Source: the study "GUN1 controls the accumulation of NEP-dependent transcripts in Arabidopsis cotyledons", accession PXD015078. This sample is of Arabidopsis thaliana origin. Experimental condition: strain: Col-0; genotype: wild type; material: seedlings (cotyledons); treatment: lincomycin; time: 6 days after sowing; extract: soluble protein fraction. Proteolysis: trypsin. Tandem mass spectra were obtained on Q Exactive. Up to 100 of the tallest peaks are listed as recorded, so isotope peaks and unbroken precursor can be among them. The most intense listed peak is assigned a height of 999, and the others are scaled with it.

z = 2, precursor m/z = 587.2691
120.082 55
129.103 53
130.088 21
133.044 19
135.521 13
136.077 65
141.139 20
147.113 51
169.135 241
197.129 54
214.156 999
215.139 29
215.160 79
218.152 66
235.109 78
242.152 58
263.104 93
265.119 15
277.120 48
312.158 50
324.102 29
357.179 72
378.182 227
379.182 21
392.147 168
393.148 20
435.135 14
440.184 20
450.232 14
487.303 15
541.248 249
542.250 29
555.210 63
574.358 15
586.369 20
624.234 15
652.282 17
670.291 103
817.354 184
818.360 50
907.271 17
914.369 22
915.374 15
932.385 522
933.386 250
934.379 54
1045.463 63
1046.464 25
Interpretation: GAIDFEYC(cam)AK
How sure: 0.99
Mods: carbamidomethylation on C8
Monoisotopic mass: 1172.5172 Da
Precursor error: +5.5 ppm
Precursor neutral mass: 1172.524 Da
Order taken from the database: G1-A2
Assigned peaks:
214.16  a3
932.39  y7
933.39  y7 isotope
541.25  y4
378.18  y3
817.35  y6
392.15  internal-DFE
670.29  y5
263.10  internal-DF
215.16  a3 isotope
235.11  internal-DF-28
357.18  b4
218.15  y2
136.08  Y immonium
555.21  internal-DFEY
1045.46  y8
242.15  b3
120.08  F immonium
129.10  y1-18
147.11  y1
818.36  y6 isotope
277.12  internal-FE
542.25  y4 isotope
324.10  internal-YC(cam)
1046.46  y8 isotope
914.37  y7-18
130.09  y1-17
379.18  y3 isotope
393.15  internal-DFE isotope
440.18  internal-FEY
133.04  C(cam) immonium
652.28  y5-18
915.37  y7-18 isotope